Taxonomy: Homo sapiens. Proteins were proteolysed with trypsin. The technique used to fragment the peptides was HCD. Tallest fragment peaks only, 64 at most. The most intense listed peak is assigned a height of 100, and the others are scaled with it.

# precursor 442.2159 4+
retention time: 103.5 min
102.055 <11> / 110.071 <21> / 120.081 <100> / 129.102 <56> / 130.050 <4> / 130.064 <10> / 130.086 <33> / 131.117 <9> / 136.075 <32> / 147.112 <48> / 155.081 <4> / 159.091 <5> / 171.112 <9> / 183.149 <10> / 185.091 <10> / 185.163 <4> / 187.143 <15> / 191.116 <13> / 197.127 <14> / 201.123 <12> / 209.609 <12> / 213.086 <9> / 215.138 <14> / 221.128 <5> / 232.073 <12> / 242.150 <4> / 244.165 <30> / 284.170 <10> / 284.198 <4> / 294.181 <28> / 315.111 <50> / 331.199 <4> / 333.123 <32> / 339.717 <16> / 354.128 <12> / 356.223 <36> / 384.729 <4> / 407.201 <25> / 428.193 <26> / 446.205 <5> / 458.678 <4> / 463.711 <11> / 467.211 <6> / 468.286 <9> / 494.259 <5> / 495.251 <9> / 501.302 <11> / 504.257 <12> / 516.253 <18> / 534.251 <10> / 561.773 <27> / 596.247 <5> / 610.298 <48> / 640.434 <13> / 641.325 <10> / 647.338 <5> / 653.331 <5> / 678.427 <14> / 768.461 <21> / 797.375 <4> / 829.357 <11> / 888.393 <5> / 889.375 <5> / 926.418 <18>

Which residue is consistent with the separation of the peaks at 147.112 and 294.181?
The two peaks differ by 147.069; this matches phenylalanine (F), residue mass 147.068.

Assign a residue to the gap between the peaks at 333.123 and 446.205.
The spacing of 113.082 matches leucine or isoleucine (L/I), whose residue mass is 113.084.

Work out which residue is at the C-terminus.
K (lysine).

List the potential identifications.
C(+57.02)ATITPDEARVEEFK - 0.99

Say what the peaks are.
imm F at 120.081, y1-H2O+ at 129.102, b3-H2O+ at 315.111, y10++ at 610.298, y1+ at 147.112, y1-NH3+ at 130.086, b3+ at 333.123, y2+ at 294.181, y9++ at 561.773, b4-H2O+ at 428.193, y10+++ at 407.201, internal TI-CO at 187.143, internal TI at 215.138, internal TI-H2O at 197.127, b2+ at 232.073, y8++ at 504.257, imm E at 102.055, internal PD-CO at 185.091, y4-H2O+ at 534.251, y8-H2O++ at 495.251, internal PD at 213.086, b4+ at 446.205

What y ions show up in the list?
y1, y2, y8, y9 and y10.